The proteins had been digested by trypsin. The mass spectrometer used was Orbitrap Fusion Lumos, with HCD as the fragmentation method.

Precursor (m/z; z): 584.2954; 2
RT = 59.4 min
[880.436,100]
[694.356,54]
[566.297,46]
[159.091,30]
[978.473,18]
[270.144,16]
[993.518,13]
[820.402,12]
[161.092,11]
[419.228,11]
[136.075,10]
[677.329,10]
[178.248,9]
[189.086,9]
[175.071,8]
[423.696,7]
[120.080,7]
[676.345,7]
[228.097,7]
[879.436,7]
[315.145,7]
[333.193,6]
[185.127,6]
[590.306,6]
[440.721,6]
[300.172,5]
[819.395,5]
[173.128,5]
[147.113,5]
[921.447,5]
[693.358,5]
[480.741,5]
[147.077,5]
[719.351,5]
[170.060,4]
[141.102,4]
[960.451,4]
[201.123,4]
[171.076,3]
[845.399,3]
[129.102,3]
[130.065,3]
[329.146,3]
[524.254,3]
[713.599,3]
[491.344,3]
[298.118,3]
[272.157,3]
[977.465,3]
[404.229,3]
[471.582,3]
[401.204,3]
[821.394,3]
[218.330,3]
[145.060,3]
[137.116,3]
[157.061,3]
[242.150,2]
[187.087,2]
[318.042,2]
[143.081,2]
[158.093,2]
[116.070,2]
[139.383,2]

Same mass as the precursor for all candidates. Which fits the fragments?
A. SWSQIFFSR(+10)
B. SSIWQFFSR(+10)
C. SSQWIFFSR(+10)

Choice B, SSIWQFFSR(+10). The number of matched b and y ions is 5 for A, 9 for B and 6 for C.

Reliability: almost certain, 99%
Marked peaks:
| m/z | ion |
|---|---|
| 120.080 | imm F |
| 147.077 | a2 |
| 157.061 | b2-H2O |
| 159.091 | imm W |
| 173.128 | internal SI-CO |
| 175.071 | b2 |
| 185.127 | y1 |
| 201.123 | internal SI |
| 270.144 | b3-H2O |
| 272.157 | y2 |
| 300.172 | internal IW |
| 315.145 | internal WQ |
| 419.228 | y3 |
| 440.721 | y6++ |
| 566.297 | y4 |
| 676.345 | y5-H2O |
| 677.329 | y5-NH3 |
| 694.356 | y5 |
| 880.436 | y6 |
| 993.518 | y7 |